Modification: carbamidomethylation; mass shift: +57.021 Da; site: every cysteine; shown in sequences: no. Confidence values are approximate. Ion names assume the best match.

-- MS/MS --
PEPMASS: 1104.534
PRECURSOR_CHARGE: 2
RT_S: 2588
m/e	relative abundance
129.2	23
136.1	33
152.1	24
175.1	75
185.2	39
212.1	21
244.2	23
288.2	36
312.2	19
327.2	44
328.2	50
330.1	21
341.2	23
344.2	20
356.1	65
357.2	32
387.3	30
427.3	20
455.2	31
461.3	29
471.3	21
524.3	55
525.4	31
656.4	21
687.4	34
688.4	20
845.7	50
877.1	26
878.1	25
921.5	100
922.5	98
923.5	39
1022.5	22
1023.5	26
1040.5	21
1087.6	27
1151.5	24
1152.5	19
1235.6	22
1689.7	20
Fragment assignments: 175.1 = y1 +R, 288.2 = y2 +L, 387.3 = y3 +V, 524.3 = y4 +H, 687.4 = y5 +Y, 921.5 = y7 +PH, 1022.5 = y8 +T, 1151.5 = y9 +E, 1040.5 = b9-17, 136.1 = immonium Y, 1152.5 = y9 iso1
Peptide: CVIVPNDQMETPHYHVLR, 90%
Modified residues: only the fixed ones
Calculated monoisotopic mass: 2207.0616 Da
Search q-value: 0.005
From protein: Ribonuclease E (rne, P21513)
Position in protein: 471-488
Organism: Escherichia coli
Neutral mass: 2207.053 Da

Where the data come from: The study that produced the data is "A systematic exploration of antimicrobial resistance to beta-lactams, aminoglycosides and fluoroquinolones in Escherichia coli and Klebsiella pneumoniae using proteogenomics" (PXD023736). The sample is from Escherichia coli. Experimental condition: material: cell pellet; medium: Mueller-Hinton II broth; time: overnight culture. The digest was prepared with trypsin. Acquired on Orbitrap Fusion Lumos with HCD. Fragment masses are of low resolution, good to about 0.5 m/z.